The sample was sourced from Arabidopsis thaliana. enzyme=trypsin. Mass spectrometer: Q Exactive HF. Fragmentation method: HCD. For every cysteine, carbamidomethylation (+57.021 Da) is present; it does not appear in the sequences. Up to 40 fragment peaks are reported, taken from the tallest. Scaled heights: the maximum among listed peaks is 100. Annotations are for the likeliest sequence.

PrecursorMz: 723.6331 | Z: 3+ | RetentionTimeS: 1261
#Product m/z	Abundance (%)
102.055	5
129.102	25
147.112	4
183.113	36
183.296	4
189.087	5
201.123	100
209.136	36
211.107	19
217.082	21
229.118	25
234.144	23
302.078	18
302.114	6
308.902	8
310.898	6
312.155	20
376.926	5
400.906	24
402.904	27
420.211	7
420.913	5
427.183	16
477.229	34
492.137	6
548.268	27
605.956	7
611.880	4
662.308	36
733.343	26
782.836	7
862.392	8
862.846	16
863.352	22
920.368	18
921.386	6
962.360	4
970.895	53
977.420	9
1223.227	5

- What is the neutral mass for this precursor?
  2167.877 Da; that is (m/z − 1.00728) times 3.

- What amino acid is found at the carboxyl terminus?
  Lysine, symbol K.

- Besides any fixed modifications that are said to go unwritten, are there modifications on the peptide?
  None to report.

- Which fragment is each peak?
  147.112 y1 +K; 234.144 y2 +S; 420.211 y4 +GE; 477.229 y5 +G; 548.268 y6 +A; 662.308 y7 +N; 733.343 y8 +A; 862.392 y9 +E; 977.420 y10 +D; 782.836 y15++; 862.846 y16++ +C; 920.368 y17++ +D; 970.895 y18++ +T; 229.118 b2 +EV; 129.102 y1-H2O; 211.107 b2-H2O; 312.155 b3-H2O; 427.183 b4-H2O; 102.055 a1; 201.123 a2; 189.087 internal TD-CO; 217.082 internal TD; 492.137 internal TDCD; 863.352 y16++ isotope

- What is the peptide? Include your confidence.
  EVTDCDSQKEDEANAGGESK 0.99